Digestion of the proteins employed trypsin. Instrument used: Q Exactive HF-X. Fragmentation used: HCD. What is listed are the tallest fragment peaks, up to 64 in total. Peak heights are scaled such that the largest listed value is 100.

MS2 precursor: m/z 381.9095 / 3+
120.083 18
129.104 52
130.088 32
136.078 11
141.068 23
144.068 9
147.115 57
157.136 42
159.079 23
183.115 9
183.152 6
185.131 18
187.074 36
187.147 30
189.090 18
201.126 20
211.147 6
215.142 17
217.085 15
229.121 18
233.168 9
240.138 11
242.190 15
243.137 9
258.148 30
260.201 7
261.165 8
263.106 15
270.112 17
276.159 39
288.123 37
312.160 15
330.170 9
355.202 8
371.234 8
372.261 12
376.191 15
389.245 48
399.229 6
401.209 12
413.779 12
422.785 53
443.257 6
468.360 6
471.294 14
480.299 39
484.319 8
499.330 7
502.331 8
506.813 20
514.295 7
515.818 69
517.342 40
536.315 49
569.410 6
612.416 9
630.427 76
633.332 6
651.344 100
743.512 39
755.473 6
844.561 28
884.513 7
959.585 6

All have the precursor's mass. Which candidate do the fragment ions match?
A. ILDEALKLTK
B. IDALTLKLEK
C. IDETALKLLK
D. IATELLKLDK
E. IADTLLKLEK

Answer: E, IADTLLKLEK. Count of matched b and y ions: 2 for A, 11 for B, 6 for C, 5 for D and 16 for E.

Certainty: confident
Identified fragments: y1-18 129.10 | y1-17 130.09 | y1 147.12 | a2 157.14 | int(AD-28) 159.08 | b2 185.13 | int(AD) 187.07 | int(TL-28) 187.15 | int(DT-28) 189.09 | int(TL) 215.14 | int(DT) 217.09 | int(LK) 242.19 | int(LE) 243.14 | y2-18 258.15 | int(ADT-18) 270.11 | y2 276.16 | int(ADT) 288.12 | int(DTL-18) 312.16 | int(DTL) 330.17 | y3-18 371.23 | y6^2 372.26 | y3 389.25 | b4 401.21 | y7-18^2 413.78 | y7^2 422.79 | int(DTLL) 443.26 | int(LLKL) 468.36 | y8-18^2 471.29 | y8^2 480.30 | int(LKLE) 484.32 | y4-18 499.33 | y9-18^2 506.81 | b5 514.30 | y9^2 515.82 | y4 517.34 | y5-18 612.42 | y5 630.43 | y6 743.51 | b7 755.47 | y7 844.56 | y8 959.59